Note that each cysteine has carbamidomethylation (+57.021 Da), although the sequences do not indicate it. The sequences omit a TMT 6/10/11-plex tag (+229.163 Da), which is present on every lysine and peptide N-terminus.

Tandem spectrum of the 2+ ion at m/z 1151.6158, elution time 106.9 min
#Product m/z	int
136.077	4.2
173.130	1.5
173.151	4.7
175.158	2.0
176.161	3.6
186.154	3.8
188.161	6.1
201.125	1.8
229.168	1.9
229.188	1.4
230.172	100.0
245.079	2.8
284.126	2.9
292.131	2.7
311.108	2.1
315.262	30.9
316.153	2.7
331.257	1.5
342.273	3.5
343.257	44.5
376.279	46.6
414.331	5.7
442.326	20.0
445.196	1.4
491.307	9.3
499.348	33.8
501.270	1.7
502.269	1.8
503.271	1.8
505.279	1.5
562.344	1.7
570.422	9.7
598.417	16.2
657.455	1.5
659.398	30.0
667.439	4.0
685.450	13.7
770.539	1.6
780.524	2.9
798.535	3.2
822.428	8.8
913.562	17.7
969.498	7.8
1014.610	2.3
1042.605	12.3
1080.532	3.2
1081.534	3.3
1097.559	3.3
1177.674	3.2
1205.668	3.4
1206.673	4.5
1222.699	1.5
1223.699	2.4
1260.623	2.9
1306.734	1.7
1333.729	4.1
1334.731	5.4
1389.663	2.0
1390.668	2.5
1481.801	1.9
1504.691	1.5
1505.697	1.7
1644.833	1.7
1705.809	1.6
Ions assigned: 136.077 is immonium Y; 173.130 is internal SL-CO; 201.125 is internal SL; 230.172 is intact tag; 245.079 is internal DE; 284.126 is internal PAD; 292.131 is internal YQ; 311.108 is internal FM(+31.99); 315.262 is a1; 316.153 is internal SLD; 343.257 is b1; 376.279 is y1; 414.331 is a2; 442.326 is b2; 445.196 is internal SLDE; 491.307 is y2; 499.348 is b3; 562.344 is y3; 570.422 is a4; 598.417 is b4; 657.455 is a5; 659.398 is y4; 667.439 is b5-H2O; 685.450 is b5; 770.539 is a6; 780.524 is b6-H2O; 798.535 is b6; 822.428 is y5; 913.562 is b7; 969.498 is y6; 1014.610 is a8; 1042.605 is b8; 1080.532 is y7-NH3; 1081.534 is y7-NH3 isotope; 1097.559 is y7; 1177.674 is a9; 1205.668 is b9; 1206.673 is b9 isotope; 1260.623 is y8; 1333.729 is b10; 1334.731 is b10 isotope; 1389.663 is y9; 1390.668 is y9 isotope; 1504.691 is y10; 1505.697 is y10 isotope
Likeliest peptide: IVGVSLDEYQFM(+31.99)PADK
Estimated confidence: fairly high
Modified residues: dioxidation on M12; Elemental formula: C98[13C]8H166N20[15N]2O32S; Monoisotopic mass: 2301.1968 Da; From protein: Uncharacterized protein (Dhaf_3720, B8FRH6); Measured neutral mass: 2301.217 Da; Order taken from the database: none

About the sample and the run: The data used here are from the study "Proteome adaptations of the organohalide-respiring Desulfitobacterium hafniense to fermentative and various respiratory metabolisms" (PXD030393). Taxonomy: Desulfitobacterium hafniense DCB-2. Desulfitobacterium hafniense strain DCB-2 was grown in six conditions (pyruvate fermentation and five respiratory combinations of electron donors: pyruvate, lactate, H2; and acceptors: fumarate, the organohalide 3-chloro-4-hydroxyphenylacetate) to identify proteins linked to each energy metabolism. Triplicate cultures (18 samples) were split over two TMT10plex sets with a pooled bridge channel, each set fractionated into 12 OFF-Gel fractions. Recorded for this sample: strain: DCB-2; material: cells; extract: OFF-Gel peptide fraction; fraction: 01. The digestion used trypsin. Measured on Orbitrap Fusion Lumos (HCD).